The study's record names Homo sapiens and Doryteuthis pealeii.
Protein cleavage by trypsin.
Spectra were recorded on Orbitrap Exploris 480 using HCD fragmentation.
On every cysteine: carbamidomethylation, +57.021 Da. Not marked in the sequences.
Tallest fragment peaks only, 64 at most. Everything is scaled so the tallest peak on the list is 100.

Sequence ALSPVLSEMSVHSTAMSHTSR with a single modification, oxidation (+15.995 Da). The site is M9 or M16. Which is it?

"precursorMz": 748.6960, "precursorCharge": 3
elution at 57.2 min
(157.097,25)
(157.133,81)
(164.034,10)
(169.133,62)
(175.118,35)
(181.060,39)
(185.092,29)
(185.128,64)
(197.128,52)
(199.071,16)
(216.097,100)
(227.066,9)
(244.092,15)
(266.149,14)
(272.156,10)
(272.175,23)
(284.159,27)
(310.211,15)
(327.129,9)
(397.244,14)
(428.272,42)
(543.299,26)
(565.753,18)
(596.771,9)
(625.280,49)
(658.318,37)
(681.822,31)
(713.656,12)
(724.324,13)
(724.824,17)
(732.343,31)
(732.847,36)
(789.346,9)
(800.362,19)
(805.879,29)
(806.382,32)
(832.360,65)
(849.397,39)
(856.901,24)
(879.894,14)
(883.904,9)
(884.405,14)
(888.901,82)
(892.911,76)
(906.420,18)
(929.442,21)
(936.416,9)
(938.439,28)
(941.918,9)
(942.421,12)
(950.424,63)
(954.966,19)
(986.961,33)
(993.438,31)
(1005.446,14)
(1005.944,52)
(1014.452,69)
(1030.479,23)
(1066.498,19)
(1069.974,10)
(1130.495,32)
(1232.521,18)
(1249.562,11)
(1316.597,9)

The modification must be on M16, not on M9, to fit y10++ at 565.753, y9 at 993.438 and y10 at 1130.495. The residue carrying it is M16: ALSPVLSEMSVHSTAM(+15.99)SHTSR.

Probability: 0.99
Explained peaks: 175.118 y1 | 993.438 y9 | 1130.495 y10 | 565.753 y10++ | 1316.597 y12 | 724.324 y13++ | 832.360 y15++ | 888.901 y16++ | 938.439 y17++ | 986.961 y18++ | 1030.479 y19++ | 185.128 b2 | 272.156 b3 | 929.442 y9-CH4SO | 1066.498 y10-CH4SO | 800.362 y15-CH4SO++ | 856.901 y16-CH4SO++ | 879.894 y16-H2O++ | 954.966 y18-CH4SO++ | 157.133 a2 | 266.149 SPV-H2O internal | 284.159 SPV internal | 310.211 PVL internal | 397.244 LSPV internal | 724.824 y13++ isotope